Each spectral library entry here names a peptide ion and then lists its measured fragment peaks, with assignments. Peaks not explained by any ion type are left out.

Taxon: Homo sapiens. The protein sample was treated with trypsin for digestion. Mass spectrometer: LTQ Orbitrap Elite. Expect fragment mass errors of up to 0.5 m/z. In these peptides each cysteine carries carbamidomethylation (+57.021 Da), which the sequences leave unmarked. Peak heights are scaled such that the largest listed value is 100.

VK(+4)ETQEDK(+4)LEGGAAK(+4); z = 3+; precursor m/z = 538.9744
361.15[2] (b3)
391.36[5] (y8 2+)
407.22[6] (y5)
448.78[9] (y9 2+)
506.19[24] (y14 3+)
518.30[7] (y6-H2O)
577.59[3] (y11 2+)
628.13[11] (y12 2+)
649.41[8] (y7)
683.65[31] (y13-H2O 2+)
692.69[100] (y13 2+)
719.42[4] (b6)
733.23[5] (b14 2+)
758.50[12] (y14 2+)
781.49[1] (y8)
834.44[3] (b7)
Certainty: 99%

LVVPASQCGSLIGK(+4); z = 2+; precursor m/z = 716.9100
213.05[3] (b2)
312.12[5] (b3)
552.32[3] (y11-H2O 2+)
561.27[100] (y11 2+)
567.31[3] (b6)
610.95[42] (y12 2+)
695.40[7] (b7)
707.65[77] (parent-H2O 2+)
866.45[2] (y8)
894.55[2] (b9-H2O)
953.45[5] (y9)
999.38[5] (b10)
1121.61[35] (y11)
1122.60[11] (y11 isotope)
1220.69[4] (y12)
1225.68[5] (b12)
1226.73[3] (b12 isotope)
Certainty: 99%